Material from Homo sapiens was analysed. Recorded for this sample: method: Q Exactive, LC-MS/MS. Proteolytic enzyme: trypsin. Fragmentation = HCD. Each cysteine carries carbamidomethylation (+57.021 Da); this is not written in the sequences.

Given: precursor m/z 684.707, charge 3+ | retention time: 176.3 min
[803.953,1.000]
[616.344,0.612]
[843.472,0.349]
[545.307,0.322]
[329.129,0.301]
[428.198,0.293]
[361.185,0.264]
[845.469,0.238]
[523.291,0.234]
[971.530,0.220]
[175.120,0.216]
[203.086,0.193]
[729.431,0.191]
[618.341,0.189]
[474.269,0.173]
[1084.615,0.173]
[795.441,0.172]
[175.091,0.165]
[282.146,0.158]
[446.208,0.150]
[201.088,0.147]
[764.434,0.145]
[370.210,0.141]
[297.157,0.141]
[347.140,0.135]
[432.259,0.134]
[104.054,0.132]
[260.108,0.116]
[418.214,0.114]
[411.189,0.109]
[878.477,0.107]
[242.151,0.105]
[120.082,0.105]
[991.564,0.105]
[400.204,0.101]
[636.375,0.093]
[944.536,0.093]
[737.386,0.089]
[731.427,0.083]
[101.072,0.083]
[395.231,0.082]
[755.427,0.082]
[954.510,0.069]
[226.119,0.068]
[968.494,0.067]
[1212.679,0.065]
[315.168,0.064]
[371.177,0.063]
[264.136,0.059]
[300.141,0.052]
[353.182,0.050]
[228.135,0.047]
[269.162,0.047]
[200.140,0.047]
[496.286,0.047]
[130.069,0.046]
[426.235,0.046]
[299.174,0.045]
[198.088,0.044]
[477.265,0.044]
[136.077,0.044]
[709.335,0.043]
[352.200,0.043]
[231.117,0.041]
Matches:
  MAGSVPPSLQLQNLAALGER	99%
Mods: none
Calculated monoisotopic mass: 2051.0834 Da
Protein match: Aspartate dehydrogenase domain-containing protein (ASPDH, A6ND91)
Peak labels:
[803.953,1.000] y15++
[616.344,0.612] y6+
[843.472,0.349] y8+
[545.307,0.322] y5+
[329.129,0.301] b4-H2O+
[428.198,0.293] b5-H2O+
[361.185,0.264] y3+
[845.469,0.238] unknown
[523.291,0.234] PPSLQ internal
[971.530,0.220] y9+
[175.120,0.216] y1+
[203.086,0.193] b2+
[729.431,0.191] y7+
[618.341,0.189] unknown
[474.269,0.173] y4+
[1084.615,0.173] y10+
[795.441,0.172] y15-NH3++
[175.091,0.165] a2+
[282.146,0.158] PPS internal
[446.208,0.150] b5+
[201.088,0.147] unknown
[764.434,0.145] unknown
[370.210,0.141] QLQ internal
[297.157,0.141] unknown
[347.140,0.135] b4+
[432.259,0.134] unknown
[104.054,0.132] immonium M
[260.108,0.116] b3+
[418.214,0.114] a5+
[411.189,0.109] unknown
[878.477,0.107] unknown
[242.151,0.105] LQ internal
[120.082,0.105] unknown
[991.564,0.105] unknown
[400.204,0.101] unknown
[636.375,0.093] PPSLQL internal
[944.536,0.093] unknown
[737.386,0.089] unknown
[731.427,0.083] unknown
[101.072,0.083] immonium Q
[395.231,0.082] PPSL internal
[755.427,0.082] y14++
[954.510,0.069] y9-NH3+
[226.119,0.068] unknown
[968.494,0.067] b10+
[1212.679,0.065] y11+
[315.168,0.064] AGSV internal
[371.177,0.063] unknown
[264.136,0.059] PPS-H2O internal
[300.141,0.052] unknown
[353.182,0.050] unknown
[228.135,0.047] NL internal
[269.162,0.047] unknown
[200.140,0.047] NL-CO internal
[496.286,0.047] unknown
[130.069,0.046] unknown
[426.235,0.046] PSLQ internal
[299.174,0.045] NLA internal
[198.088,0.044] unknown
[477.265,0.044] y9-H2O++
[136.077,0.044] unknown
[709.335,0.043] b8-H2O+
[352.200,0.043] unknown
[231.117,0.041] unknown